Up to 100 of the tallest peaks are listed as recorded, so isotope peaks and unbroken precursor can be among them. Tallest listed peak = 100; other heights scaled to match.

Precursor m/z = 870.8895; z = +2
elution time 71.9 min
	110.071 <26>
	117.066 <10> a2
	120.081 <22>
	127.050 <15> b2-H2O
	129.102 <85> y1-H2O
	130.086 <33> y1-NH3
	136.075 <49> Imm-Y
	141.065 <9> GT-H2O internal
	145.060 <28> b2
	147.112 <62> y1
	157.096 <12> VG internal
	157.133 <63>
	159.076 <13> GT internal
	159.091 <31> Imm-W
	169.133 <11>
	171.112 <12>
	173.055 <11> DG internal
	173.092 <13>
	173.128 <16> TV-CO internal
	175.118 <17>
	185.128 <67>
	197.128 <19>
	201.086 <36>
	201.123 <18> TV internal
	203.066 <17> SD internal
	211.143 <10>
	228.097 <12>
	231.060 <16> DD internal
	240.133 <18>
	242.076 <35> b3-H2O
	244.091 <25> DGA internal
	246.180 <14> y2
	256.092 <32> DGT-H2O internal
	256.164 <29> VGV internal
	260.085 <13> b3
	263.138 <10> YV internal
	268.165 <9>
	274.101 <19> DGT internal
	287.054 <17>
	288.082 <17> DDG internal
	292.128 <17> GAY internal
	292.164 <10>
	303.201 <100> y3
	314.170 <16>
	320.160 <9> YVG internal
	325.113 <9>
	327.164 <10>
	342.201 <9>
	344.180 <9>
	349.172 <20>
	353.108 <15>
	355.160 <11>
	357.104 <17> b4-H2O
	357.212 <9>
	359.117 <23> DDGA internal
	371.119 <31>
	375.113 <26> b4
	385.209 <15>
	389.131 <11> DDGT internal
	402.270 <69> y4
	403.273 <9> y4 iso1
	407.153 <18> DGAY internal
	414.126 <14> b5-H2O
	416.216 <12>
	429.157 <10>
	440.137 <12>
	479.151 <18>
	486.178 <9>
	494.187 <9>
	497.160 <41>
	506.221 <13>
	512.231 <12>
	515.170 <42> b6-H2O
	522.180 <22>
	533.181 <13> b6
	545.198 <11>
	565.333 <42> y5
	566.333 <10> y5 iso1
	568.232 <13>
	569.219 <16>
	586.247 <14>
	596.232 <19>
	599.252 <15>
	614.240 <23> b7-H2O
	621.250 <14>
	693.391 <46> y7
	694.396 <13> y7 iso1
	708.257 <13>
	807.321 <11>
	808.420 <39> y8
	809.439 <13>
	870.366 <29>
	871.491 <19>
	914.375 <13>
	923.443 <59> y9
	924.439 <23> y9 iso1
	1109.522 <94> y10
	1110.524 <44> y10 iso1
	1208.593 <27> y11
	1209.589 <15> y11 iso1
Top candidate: GSDDGTVWDDGAYVGVK (confident)
Formula: C75H109N19O29; Monoisotopic mass: 1739.7639 Da; Matched intensity: 62%; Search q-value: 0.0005; Species: Arabidopsis thaliana; Peptide ends: one end was not made by the enzyme; Order taken from the database: G1-S2, G5-T6, G11-A12

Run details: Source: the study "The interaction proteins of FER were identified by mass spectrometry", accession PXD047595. The sample material stems from Arabidopsis thaliana. Proteins were digested with trypsin. The spectra come from Q Exactive Plus, and fragmentation was by HCD.